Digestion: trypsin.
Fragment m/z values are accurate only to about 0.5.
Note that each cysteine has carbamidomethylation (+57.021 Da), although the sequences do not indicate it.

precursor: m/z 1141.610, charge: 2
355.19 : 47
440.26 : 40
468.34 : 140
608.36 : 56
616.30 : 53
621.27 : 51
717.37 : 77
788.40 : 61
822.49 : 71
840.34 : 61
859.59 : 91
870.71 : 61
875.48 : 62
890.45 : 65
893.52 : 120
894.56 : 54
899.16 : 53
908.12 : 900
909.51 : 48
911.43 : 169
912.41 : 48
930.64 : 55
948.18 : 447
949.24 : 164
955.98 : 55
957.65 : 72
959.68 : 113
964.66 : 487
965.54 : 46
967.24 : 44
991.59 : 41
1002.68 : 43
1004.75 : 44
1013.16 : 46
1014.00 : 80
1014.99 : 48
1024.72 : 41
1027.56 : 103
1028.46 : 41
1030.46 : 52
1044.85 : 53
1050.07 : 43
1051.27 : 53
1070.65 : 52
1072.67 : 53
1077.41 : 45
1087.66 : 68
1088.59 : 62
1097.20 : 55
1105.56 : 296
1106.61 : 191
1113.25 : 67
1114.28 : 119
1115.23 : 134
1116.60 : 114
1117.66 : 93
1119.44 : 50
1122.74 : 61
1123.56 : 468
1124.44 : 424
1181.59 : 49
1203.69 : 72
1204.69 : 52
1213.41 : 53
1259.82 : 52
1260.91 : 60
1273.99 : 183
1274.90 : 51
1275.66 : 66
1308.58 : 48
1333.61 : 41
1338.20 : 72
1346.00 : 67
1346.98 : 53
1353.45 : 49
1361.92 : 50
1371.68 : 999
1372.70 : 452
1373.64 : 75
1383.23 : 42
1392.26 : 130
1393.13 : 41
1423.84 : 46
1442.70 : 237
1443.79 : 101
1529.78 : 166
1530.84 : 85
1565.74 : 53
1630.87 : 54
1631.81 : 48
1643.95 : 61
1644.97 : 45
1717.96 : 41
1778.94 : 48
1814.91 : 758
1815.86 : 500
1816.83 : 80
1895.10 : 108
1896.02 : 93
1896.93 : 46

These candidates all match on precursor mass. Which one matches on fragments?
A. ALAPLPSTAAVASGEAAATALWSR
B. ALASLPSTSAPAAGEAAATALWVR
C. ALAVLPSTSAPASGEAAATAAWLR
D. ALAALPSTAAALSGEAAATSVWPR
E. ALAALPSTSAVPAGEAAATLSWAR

Choice C, ALAVLPSTSAPASGEAAATAAWLR. Matched b and y ions: 6 for A, 4 for B, 23 for C, 5 for D and 4 for E.

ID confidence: 99%
Interpreted peaks: 355.19 [b4+], 440.26 [a5+], 468.34 [b5+], 616.30 [y5+], 717.37 [y6+], 788.40 [y7+], 822.49 [b9-H2O+], 859.59 [y8+ or y18++], 893.52 [b10-H2O+], 894.56 [b10-H2O+ iso1], 908.12 [y19++], 911.43 [b10+], 912.41 [b10+ iso1], 930.64 [y9+], 964.66 [y20++], 1014.00 [y21++], 1116.60 [y11+], 1117.66 [y11+ iso1], 1203.69 [y12+], 1204.69 [y12+ iso1], 1371.68 [y14+], 1372.70 [y14+ iso1], 1423.84 [b16+], 1442.70 [y15+], 1443.79 [y15+ iso1], 1529.78 [y16+], 1530.84 [y16+ iso1], 1565.74 [b18+], 1630.87 [y17+], 1631.81 [y17+ iso1], 1717.96 [y18+], 1814.91 [y19+], 1815.86 [y19+ iso1]